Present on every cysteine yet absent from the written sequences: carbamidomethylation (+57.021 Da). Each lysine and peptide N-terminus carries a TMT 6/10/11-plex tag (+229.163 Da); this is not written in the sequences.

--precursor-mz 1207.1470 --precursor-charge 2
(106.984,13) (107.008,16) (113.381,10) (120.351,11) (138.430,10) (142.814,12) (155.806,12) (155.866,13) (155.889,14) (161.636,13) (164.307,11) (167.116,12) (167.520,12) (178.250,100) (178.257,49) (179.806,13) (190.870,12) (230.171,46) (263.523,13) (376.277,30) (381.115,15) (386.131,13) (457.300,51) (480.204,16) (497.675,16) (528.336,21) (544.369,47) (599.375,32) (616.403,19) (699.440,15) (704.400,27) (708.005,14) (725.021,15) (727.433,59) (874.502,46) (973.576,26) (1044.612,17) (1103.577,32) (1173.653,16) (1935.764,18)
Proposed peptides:
1. VQAAQFVAEHGDQVCPAK [secure]
Theoretical neutral mass: 2412.2626 Da; Precursor error: +7.0 ppm; Bond coverage: 12 of 17; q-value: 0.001; Source protein: Alkyl hydroperoxide reductase C (Dhaf_0476, B8FTZ4); Species: Desulfitobacterium hafniense; Observed mass: 2412.279 Da
Peaks accounted for:
ion	m/z
y1	376.28
y3	544.37
y4	704.40
y8	1103.58
b2	457.30
b3	528.34
b4	599.38
b5	727.43
b6	874.50
b7	973.58
b8	1044.61
b9	1173.65
a5	699.44
whole tag	230.17

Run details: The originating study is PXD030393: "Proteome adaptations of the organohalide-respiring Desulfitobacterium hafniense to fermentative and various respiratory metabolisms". The sample was sourced from Desulfitobacterium hafniense DCB-2. Conditions of this sample: strain: DCB-2; material: cells; extract: OFF-Gel peptide fraction; fraction: 05. Enzymatic digestion was performed using trypsin. Precursors were fragmented using HCD; instrument: Orbitrap Fusion Lumos.